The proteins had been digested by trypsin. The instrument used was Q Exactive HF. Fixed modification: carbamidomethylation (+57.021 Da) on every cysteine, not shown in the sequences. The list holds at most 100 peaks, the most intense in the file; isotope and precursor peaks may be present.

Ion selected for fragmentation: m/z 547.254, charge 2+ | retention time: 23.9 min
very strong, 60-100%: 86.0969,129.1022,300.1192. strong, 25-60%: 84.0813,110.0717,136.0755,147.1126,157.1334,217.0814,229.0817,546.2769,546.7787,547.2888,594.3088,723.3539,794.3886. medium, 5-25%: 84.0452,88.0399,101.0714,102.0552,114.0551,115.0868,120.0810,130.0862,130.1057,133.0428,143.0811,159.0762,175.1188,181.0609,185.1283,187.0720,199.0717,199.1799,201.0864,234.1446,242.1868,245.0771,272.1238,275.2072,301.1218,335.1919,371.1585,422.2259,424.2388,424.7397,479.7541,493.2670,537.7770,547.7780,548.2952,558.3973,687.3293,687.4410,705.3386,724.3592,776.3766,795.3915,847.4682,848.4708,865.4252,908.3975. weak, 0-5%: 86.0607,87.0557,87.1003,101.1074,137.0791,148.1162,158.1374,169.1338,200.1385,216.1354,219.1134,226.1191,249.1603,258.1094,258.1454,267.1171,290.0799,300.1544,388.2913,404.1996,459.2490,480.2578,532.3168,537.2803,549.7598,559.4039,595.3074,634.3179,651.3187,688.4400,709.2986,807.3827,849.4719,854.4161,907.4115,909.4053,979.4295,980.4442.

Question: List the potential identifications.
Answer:
1. [Acetyl]-ADAAETASTSK (confidence 99%)

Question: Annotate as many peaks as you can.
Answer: imm(E-H2O) at 84.0452, imm(K-NH3) at 84.0813, a1+ at 86.0607, imm(D) at 88.0399, imm(K) at 101.1074, imm(E) at 102.0552, b1+ at 114.0551, y1-H2O+ at 129.1022, y1-NH3+ at 130.0862, y1-H2O+ isotope at 130.1057, y1+ at 147.1126, y1+ isotope at 148.1162, a2+ at 201.0864, y2-H2O+ at 216.1354, b2+ at 229.0817, y2+ at 234.1446, internal DAA at 258.1094, a3+ at 272.1238, b3+ at 300.1192, b3+ isotope at 301.1218, y3+ at 335.1919, b4+ at 371.1585, y4+ at 422.2259, y6+ at 594.3088, y6+ isotope at 595.3074, y7-H2O+ at 705.3386, y7+ at 723.3539, y7+ isotope at 724.3592, y8-H2O+ at 776.3766, y8+ at 794.3886, y8+ isotope at 795.3915, y9+ at 865.4252
Another precursor seems to contribute: DECEGLLKK/2 at m/z 546.27, with b2+ at 245.0771, y2+ at 275.2072, y3+ at 388.2913, y5+ at 558.3973, y6+ at 687.4410, y7+ at 847.4682